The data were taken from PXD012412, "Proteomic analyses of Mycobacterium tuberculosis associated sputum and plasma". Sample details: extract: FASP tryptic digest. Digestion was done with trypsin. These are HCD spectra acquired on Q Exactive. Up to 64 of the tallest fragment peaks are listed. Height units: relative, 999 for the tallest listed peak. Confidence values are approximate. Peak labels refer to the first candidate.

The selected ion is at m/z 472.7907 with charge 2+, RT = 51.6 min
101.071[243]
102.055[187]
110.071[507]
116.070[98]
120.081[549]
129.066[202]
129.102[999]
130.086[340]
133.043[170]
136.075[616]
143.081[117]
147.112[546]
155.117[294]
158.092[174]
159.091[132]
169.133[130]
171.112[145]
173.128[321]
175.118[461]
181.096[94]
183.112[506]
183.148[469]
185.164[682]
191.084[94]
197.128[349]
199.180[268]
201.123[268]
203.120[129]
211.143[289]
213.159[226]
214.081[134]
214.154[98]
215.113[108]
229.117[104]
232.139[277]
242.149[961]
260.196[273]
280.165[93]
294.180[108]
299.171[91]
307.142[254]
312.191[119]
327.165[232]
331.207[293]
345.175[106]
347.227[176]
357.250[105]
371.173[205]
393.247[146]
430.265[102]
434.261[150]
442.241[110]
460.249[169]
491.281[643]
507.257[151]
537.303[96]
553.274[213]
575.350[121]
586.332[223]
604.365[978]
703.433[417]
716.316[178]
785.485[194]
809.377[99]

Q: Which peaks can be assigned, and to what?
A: 147.112 is y1 +K; 260.196 is y2 +L; 347.227 is y3 +S; 434.261 is y4 +S; 491.281 is y5 +G; 604.365 is y6 +L; 703.433 is y7 +V; 129.066 is b2 +GA; 242.149 is b3 +L; 129.102 is y1-H2O; 130.086 is y1-NH3; 101.071 is a2; 214.154 is a3; 345.175 is LGSS internal

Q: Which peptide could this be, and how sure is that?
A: GALVLGSSLK
Confidence: confident

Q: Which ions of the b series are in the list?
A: b2 and b3.